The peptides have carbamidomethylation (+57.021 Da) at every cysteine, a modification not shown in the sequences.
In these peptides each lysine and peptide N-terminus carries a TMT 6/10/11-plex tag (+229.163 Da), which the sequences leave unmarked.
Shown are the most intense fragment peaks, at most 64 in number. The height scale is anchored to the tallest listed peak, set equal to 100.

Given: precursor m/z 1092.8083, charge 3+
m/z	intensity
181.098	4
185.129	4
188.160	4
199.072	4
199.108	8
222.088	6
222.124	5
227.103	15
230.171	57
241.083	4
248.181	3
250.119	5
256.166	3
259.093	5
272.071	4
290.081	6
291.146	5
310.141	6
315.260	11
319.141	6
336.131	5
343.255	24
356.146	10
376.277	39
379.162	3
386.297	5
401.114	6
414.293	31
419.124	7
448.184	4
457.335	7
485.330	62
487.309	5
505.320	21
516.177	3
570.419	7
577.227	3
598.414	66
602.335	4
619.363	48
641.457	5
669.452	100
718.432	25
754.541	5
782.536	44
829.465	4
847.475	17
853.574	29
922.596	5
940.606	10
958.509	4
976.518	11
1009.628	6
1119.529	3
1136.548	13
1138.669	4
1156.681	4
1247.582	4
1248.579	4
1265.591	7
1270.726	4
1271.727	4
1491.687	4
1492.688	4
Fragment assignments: y1 = 376.277 | y2 = 505.320 | y3 = 619.363 | y4 = 718.432 | y5 = 847.475 | y6 = 976.518 | y7 = 1136.548 | y8 = 1265.591 | y10 = 1491.687 | b1 = 343.255 | b2 = 414.293 | b3 = 485.330 | b4 = 598.414 | b5 = 669.452 | b6 = 782.536 | b7 = 853.574 | b8 = 940.606 | b10 = 1156.681 | b11 = 1270.726 | y2-H2O = 487.309 | y3-NH3 = 602.335 | y5-H2O = 829.465 | y6-H2O = 958.509 | y7-NH3 = 1119.529 | y8-H2O = 1247.582 | b8-H2O = 922.596 | b9-H2O = 1009.628 | b10-H2O = 1138.669 | a1 = 315.260 | a2 = 386.297 | a3 = 457.335 | a4 = 570.419 | a5 = 641.457 | a6 = 754.541 | internal AL = 185.129 | internal PE-CO = 199.108 | internal PE = 227.103 | internal EE-H2O = 241.083 | internal AAL = 256.166 | internal EE = 259.093 | internal EC-H2O = 272.071 | internal EC = 290.081 | internal PEE = 356.146 | internal EEC-H2O = 401.114 | internal EEC = 419.124 | internal PEEC = 516.177 | tag ion = 230.171 | y8-H2O iso1 = 1248.579 | b11 iso1 = 1271.727 | y10 iso1 = 1492.688
Putative peptide: LAALALASSENS[+79.9663]S[+79.9663]T[+79.9663]PEECEEVNEK
Assignment confidence: fairly high, 90%
PTMs: phosphorylation on S12, phosphorylation on S13 and phosphorylation on T14
Elemental formula: C121[13C]8H215N30[15N]2O58P3S
Taxon: Mus musculus
Neutral mass: 3275.403 Da
Residues the ladder does not order: S9-E10, S12-T14, P15-E16

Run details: Sample origin: Mus musculus. Recorded for this sample: strain: C57BL/6J; material: pancreatic islets.